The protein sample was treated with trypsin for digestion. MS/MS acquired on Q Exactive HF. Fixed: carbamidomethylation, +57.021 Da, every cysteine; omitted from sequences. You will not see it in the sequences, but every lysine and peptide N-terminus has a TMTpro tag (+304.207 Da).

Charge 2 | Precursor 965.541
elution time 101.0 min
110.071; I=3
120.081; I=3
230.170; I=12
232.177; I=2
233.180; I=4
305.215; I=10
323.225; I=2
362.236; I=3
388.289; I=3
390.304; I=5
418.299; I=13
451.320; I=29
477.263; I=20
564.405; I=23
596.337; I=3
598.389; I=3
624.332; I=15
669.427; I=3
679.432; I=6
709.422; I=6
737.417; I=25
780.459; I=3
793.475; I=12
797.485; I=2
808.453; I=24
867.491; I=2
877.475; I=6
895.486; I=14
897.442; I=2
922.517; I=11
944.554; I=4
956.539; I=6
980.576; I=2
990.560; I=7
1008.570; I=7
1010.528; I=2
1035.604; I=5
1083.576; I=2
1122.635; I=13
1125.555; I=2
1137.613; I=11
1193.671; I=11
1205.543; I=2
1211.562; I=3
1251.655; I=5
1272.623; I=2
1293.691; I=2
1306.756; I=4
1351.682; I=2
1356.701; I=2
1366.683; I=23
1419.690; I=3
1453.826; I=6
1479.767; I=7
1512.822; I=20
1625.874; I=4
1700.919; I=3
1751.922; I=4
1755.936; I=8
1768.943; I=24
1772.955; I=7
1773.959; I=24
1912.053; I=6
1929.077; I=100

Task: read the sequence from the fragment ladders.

Precursor at m/z 965.541 and 2+, hence neutral mass 1929.067 Da.

Here is the y series, read from the C-terminus and starting from water plus a proton (19.018):
y1 451.320: +432.302 = K(+304.21)
y2 564.405: +113.085 = L/I
y3 679.432: +115.027 = D
y4 793.475: +114.043 = N
y5 922.517: +129.042 = E
y6 1035.604: +113.087 = L/I
y7 1122.635: +87.031 = S
y8 1193.671: +71.036 = A
y9 1306.756: +113.085 = L/I
y10 1453.826: +147.070 = F
Mass difference, last y ion to MH+: 476.25 = possibly D + G, after taking off the terminal +304.21 (order not shown)

In the b series, reading runs from the N-terminus and begins at a proton (1.007):
b1 362.236: +361.229 = G with the terminal +304.21
b2 477.263: +115.027 = D
b3 624.332: +147.069 = F
b4 737.417: +113.085 = L/I
b5 808.453: +71.036 = A
b6 895.486: +87.033 = S
b7 1008.570: +113.084 = L/I
b8 1137.613: +129.043 = E
b9 1251.655: +114.042 = N
b10 1366.683: +115.028 = D
b11 1479.767: +113.084 = L/I
Gap from the last b ion to MH+ - H2O: 432.30 = K(+304.21)

The matched peptide reads GDFLASLENDIK and has a calculated mass of 1929.070 Da. The ladders do not distinguish L from I.

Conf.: 0.99
Matched peaks: 451.320 y1, 564.405 y2, 679.432 y3, 793.475 y4, 922.517 y5, 1035.604 y6, 1122.635 y7, 1193.671 y8, 1306.756 y9, 1453.826 y10, 362.236 b1, 477.263 b2, 624.332 b3, 737.417 b4, 808.453 b5, 895.486 b6, 1008.570 b7, 1137.613 b8, 1251.655 b9, 1366.683 b10, 1479.767 b11, 877.475 b6-H2O, 990.560 b7-H2O, 596.337 a3, 709.422 a4, 780.459 a5, 867.491 a6, 980.576 a7, 956.539 precursor-H2O 2+, 120.081 imm. F, 305.215 tag ion